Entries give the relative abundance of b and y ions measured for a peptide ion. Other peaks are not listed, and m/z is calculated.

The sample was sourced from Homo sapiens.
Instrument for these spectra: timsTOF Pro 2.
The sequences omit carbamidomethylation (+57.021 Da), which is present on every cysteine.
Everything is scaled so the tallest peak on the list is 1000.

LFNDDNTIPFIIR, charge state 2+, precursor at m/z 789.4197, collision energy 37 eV
261.16, int 230 <b2>;
288.20, int 181 <y2>;
375.20, int 286 <b3>;
401.29, int 306 <y3>;
490.23, int 33 <b4>;
548.36, int 220 <y4>;
605.26, int 224 <b5>;
645.41, int 1000 <y5>;
758.49, int 76 <y6>;
820.35, int 174 <b7>;
859.54, int 293 <y7>;
933.43, int 178 <b8>;
973.58, int 217 <y8>;
1088.61, int 141 <y9>;
1203.64, int 207 <y10>;
1290.64, int 66 <b11>;
1317.68, int 86 <y11>

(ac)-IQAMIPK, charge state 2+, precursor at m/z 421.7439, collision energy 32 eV
244.17, int 1000 <y2>;
284.16, int 743 <b2>;
355.20, int 653 <b3>;
357.25, int 456 <y3>;
486.24, int 604 <b4>;
488.29, int 564 <y4>

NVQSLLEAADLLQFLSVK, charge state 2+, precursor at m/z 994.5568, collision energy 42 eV
655.38, int 453 <b6>;
721.42, int 1000 <y6>;
784.42, int 415 <b7>;
834.51, int 528 <y7>;
855.46, int 812 <b8>;
926.49, int 962 <b9>;
1062.62, int 434 <y9>;
1133.66, int 924 <y10>;
1446.82, int 585 <y13>

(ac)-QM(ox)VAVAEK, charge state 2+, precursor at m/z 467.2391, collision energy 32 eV
318.11, int 914 <b2>;
347.19, int 1000 <y3>;
417.18, int 462 <b3>;
446.26, int 634 <y4>;
488.22, int 667 <b4>

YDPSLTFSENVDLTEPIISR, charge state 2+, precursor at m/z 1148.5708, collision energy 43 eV
375.24, int 311 <y3>;
576.27, int 742 <b5>;
585.37, int 750 <y5>;
677.31, int 765 <b6>;
714.41, int 1000 <y6>;
815.46, int 371 <y7>;
824.38, int 341 <b7>;
911.41, int 432 <b8>;
928.55, int 295 <y8>;
1040.46, int 182 <b9>;
1043.57, int 697 <y9>;
1142.64, int 356 <y10>;
1154.50, int 348 <b10>;
1253.57, int 220 <b11>;
1256.68, int 205 <y11>;
1472.76, int 288 <y13>;
1481.68, int 151 <b13>

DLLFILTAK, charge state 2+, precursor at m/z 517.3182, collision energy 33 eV
229.12, int 715 <b2>;
319.20, int 750 <y3>;
342.20, int 569 <b3>;
432.28, int 465 <y4>;
489.27, int 299 <b4>;
545.37, int 417 <y5>;
692.43, int 1000 <y6>;
805.52, int 306 <y7>

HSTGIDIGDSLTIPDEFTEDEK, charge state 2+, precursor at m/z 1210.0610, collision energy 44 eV
611.28, int 609 <b6>;
724.36, int 1000 <b7>;
897.38, int 529 <y7>;
1109.46, int 460 <y9>;
1523.71, int 747 <y13>